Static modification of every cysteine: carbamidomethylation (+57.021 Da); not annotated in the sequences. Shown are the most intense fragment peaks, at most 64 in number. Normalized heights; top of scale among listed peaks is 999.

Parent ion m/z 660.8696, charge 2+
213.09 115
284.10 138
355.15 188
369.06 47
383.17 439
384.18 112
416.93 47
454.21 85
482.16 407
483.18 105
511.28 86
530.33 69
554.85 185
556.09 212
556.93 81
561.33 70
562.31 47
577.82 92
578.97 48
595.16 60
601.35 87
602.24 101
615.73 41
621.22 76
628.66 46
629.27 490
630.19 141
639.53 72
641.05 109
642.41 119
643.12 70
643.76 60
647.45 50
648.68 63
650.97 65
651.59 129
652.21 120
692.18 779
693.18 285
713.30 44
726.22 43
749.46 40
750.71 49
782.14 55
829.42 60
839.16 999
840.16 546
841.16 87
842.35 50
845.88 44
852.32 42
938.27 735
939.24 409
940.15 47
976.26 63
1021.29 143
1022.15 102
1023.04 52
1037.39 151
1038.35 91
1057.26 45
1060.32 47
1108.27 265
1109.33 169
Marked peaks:
m/z 213.09: b2
m/z 284.10: b3
m/z 355.15: a4
m/z 383.17: b4
m/z 384.18: b4 iso1
m/z 454.21: a5
m/z 482.16: b5
m/z 483.18: b5 iso1
m/z 554.85: y10(2+)
m/z 595.16: y5
m/z 629.27: b6
m/z 630.19: b6 iso1
m/z 651.59: prec-H2O(2+)
m/z 692.18: y6
m/z 693.18: y6 iso1
m/z 726.22: b7
m/z 839.16: y7
m/z 840.16: y7 iso1
m/z 938.27: y8
m/z 939.24: y8 iso1
m/z 1037.39: y9
m/z 1038.35: y9 iso1
What it could be:
1) LVAVVFPSFGER (almost certain)
Modified residues: none
Precursor mass error: +0.7 ppm
Share of listed intensity explained: 67%
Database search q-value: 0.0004
Organism: Ceratopteris richardii

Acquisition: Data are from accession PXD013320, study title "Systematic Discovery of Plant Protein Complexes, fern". Source species: Ceratopteris richardii. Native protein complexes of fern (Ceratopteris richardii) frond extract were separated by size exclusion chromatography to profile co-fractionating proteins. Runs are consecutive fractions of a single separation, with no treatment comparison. Protein digestion was performed with trypsin. Tandem mass spectra were obtained on Orbitrap Fusion. Fragments were measured at unit resolution, so match them within 0.5 m/z.